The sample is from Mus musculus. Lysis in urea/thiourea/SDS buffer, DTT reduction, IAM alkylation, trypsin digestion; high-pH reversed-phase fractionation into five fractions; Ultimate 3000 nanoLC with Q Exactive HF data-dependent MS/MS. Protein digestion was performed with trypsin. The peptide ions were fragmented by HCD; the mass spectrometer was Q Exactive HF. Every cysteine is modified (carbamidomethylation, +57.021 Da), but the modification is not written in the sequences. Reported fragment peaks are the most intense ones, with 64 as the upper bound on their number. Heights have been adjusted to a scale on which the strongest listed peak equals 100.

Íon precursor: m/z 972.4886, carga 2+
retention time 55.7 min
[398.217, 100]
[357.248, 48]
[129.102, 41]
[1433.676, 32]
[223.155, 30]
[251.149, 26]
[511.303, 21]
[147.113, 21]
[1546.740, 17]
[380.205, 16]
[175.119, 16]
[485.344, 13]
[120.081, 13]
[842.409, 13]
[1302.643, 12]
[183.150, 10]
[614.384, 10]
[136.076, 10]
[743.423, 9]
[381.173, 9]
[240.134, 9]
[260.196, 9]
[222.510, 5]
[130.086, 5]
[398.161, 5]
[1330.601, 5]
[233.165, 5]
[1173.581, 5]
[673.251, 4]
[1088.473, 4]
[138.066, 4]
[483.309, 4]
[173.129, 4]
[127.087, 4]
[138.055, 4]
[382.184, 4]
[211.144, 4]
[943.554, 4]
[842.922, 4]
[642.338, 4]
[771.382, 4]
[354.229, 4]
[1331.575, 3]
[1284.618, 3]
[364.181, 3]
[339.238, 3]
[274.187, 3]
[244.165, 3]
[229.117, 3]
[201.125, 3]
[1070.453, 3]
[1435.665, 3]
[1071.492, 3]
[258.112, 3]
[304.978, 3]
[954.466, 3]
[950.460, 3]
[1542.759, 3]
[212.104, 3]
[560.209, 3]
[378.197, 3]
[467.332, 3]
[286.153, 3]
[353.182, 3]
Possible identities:
#1 FLHIMEDDSIEEKPLK [99%]
Modified residues: none
Molecular formula: C87H138N20O28S
Mass error: -4.3 ppm
Explained intensity: 79%
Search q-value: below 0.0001
Protein's organism: Mus musculus
Residues whose order the peaks leave open: F1-L2
Explained peaks:
[398.217, 100] b3
[357.248, 48] y3
[129.102, 41] y1-H2O
[1433.676, 32] y12
[223.155, 30] int(LH-CO)
[251.149, 26] int(LH)
[511.303, 21] b4
[147.113, 21] y1
[1546.740, 17] y13
[380.205, 16] b3-H2O
[175.119, 16] none
[485.344, 13] y4
[120.081, 13] immonium F
[842.409, 13] y14²⁺
[1302.643, 12] y11
[183.150, 10] int(PL-CO)
[614.384, 10] y5
[136.076, 10] none
[743.423, 9] y6
[381.173, 9] none
[240.134, 9] none
[260.196, 9] y2
[222.510, 5] none
[130.086, 5] y1-NH3
[398.161, 5] none
[1330.601, 5] b11
[233.165, 5] a2
[1173.581, 5] y10
[673.251, 4] none
[1088.473, 4] b9
[138.066, 4] none
[483.309, 4] a4
[173.129, 4] int(SI-CO)
[127.087, 4] none
[138.055, 4] none
[382.184, 4] none
[211.144, 4] int(PL)
[943.554, 4] y8
[842.922, 4] none
[642.338, 4] b5
[771.382, 4] b6
[354.229, 4] none
[1331.575, 3] none
[1284.618, 3] y11-H2O
[364.181, 3] none
[339.238, 3] y3-H2O
[274.187, 3] none
[244.165, 3] none
[229.117, 3] none
[201.125, 3] int(SI)
[1070.453, 3] b9-H2O
[1435.665, 3] none
[1071.492, 3] none
[258.112, 3] none
[304.978, 3] none
[954.466, 3] none
[950.460, 3] none
[1542.759, 3] none
[212.104, 3] none
[560.209, 3] none
[378.197, 3] none
[467.332, 3] y4-H2O
[286.153, 3] none
[353.182, 3] none